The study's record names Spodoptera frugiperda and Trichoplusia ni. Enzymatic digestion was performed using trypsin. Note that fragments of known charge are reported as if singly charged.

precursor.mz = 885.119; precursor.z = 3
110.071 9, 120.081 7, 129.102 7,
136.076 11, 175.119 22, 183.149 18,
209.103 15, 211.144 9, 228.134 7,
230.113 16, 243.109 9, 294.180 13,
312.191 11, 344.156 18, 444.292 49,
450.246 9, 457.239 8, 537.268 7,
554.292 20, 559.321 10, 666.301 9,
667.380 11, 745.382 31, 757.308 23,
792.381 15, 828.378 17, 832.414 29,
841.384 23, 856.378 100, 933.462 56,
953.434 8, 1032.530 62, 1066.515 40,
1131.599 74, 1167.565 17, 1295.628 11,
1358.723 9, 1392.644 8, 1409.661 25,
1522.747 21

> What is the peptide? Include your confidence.
  HAIQC(cam)M(ox)VPITQNIVVTSGEDGVLR, confident

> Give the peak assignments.
110.071 [imm. H], 175.119 [y_1], 183.149 [int(PI-CO)], 209.103 [b_2], 211.144 [int(PI)], 228.134 [int(NI)], 230.113 [int(TQ)], 243.109 [int(QN)], 294.180 [int(PIT-H2O)], 312.191 [int(PIT)], 344.156 [int(TQN)], 444.292 [y_4], 450.246 [b_4], 457.239 [int(ITQN)], 554.292 [int(PITQN)], 559.321 [y_5], 667.380 [int(PITQNI)], 745.382 [y_7], 757.308 [b_6], 792.381 [b_7-CH4SO], 832.414 [y_8], 856.378 [b_7], 933.462 [y_9], 953.434 [b_8], 1032.530 [y_10], 1066.515 [b_9], 1131.599 [y_11], 1167.565 [b_10], 1295.628 [b_11], 1358.723 [y_13], 1392.644 [b_12-NH3], 1409.661 [b_12], 1522.747 [b_13]

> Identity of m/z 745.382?
The signal at m/z 745.382 is annotated y_7: the last 7 residues (GEDGVLR), charge 1+.

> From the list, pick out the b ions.
b2, b4, b6, b7, b8, b9, b10, b11, b12 and b13.

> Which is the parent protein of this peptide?
WD repeat-containing protein 55 homolog (LOC118273455, A0A2H1WRE1, Spodoptera frugiperda), residues 294 to 317.

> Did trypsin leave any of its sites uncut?
No site was missed.